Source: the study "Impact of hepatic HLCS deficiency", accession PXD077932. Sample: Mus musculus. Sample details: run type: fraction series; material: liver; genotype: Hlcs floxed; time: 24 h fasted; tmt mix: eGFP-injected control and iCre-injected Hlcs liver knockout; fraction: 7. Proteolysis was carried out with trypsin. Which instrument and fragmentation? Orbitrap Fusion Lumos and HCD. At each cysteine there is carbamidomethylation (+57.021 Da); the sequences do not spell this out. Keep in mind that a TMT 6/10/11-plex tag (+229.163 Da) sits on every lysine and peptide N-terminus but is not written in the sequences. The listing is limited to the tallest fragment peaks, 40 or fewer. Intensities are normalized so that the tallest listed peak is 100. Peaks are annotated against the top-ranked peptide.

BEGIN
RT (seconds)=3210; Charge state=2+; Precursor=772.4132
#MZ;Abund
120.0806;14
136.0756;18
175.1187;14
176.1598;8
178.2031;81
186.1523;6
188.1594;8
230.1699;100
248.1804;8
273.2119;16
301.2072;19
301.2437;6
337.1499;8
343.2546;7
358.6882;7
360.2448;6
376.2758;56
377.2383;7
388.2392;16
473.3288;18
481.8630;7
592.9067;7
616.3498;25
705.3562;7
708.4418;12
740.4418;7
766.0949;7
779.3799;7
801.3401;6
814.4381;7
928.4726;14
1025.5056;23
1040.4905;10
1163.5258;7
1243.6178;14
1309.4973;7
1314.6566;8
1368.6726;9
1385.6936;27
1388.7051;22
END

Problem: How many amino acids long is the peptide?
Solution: 9 residues.

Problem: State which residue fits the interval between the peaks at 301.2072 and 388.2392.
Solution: Gap 87.0320: serine (S), residue mass 87.0320.

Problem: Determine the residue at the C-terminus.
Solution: The residue is lysine (K).

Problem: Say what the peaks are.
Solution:
- 120.08: immonium F
- 230.17: whole tag
- 273.21: a1
- 301.21: b1
- 360.24: a2
- 376.28: y1
- 388.24: b2
- 473.33: a3
- 616.35: b4
- 779.38: b5
- 928.47: y5
- 1040.49: b7
- 1243.62: y8

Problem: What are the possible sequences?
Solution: ASLDM[Dioxidation]FNQK
Confidence in the match: fairly confident